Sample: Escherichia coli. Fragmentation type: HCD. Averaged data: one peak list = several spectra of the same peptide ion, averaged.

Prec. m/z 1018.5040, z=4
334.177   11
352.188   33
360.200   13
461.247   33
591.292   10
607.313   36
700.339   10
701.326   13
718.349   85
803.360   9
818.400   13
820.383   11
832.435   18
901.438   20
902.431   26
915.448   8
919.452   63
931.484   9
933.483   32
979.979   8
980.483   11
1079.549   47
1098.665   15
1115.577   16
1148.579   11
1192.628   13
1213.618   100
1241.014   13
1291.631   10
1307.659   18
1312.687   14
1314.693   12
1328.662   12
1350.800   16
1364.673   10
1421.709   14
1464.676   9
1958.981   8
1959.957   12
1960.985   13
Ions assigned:
y3+ 360.200
y4+ 461.247
y6-H2O+ 700.339
y6-NH3+ 701.326
y6+ 718.349
b8-NH3+ 803.360
b8+ 820.383
b9-H2O+ 901.438
b9-NH3+ 902.431
y8-NH3+ 915.448
b9+ 919.452
y9+ 1079.549
b11+ 1115.577
y10+ 1192.628
y23-H2O++ 1291.631
y11+ 1307.659
y25++ 1364.673
Putative peptide: LATEFSGNVPVLN(+0.98)AGDGSN(+0.98)QHPTQTLLDLFTIQETQGR, fairly high, 90%
Modifications: deamidation on N13 and deamidation on N19; Share of listed intensity explained: 48%; Bonds covered: 10 of 37